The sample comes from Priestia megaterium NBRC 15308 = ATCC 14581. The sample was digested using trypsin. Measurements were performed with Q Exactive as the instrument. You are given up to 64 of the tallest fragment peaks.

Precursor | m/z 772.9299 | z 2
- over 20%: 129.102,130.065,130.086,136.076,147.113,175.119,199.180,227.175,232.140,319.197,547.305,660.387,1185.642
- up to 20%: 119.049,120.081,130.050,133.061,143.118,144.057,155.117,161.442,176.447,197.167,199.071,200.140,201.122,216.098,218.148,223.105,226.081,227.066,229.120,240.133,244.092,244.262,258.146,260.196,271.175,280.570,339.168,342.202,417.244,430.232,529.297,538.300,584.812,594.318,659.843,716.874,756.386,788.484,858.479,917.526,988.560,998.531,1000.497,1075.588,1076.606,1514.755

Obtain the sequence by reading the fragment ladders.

The precursor ion at m/z 772.9299 carries charge 2+, so its neutral mass is 1543.845 Da.

y series, read from the C-terminus, starting from water plus a proton (19.018):
y1 147.113: +128.095 = K
y2 218.148: +71.035 = A
y3 319.197: +101.049 = T
y5 547.305: +228.108 = a gap consistent with D + L/I, or E + V, or M + P
y6 660.387: +113.082 = L/I
y7 788.484: +128.097 = K
y8 917.526: +129.042 = E
y9 988.560: +71.034 = A
y10 1075.588: +87.028 = S
Spacing between the final y ion and MH+: 469.26 = an unassigned stretch

b ions: N-terminus first, starting mass one proton (1.007):
b2 227.175: +226.168 = tentatively L/I + L/I
b3 342.202: +115.027 = D

Given the precursor mass, the b ion at 342.202 and the y ion at 1075.588 break bonds that are 128.07 apart: Q

From these steps alone: <gap 226.168>DQSAEKL<gap 228.108>TAK. Each L may be isoleucine.

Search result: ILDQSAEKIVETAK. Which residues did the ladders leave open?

Gap 226.168 -> IL (226.168)
Gap 228.108 -> VE (228.111)
Peptide mass: 1543.846 Da (calculated).

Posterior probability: 0.99
Ion assignments: y1 = 147.113, y2 = 218.148, y3 = 319.197, y5 = 547.305, y6 = 660.387, y7 = 788.484, y8 = 917.526, y9 = 988.560, y10 = 1075.588, y10(2+) = 538.300, y12(2+) = 659.843, b2 = 227.175, b3 = 342.202, b9 = 998.531, y1-H2O = 129.102, y1-NH3 = 130.086, y2-H2O = 200.140, y2-NH3 = 201.122, y4-H2O = 430.232, y5-H2O = 529.297, y11-H2O = 1185.642, a2 = 199.180, int. QS = 216.098, int. EK-H2O = 240.133, int. DQ = 244.092, int. EK = 258.146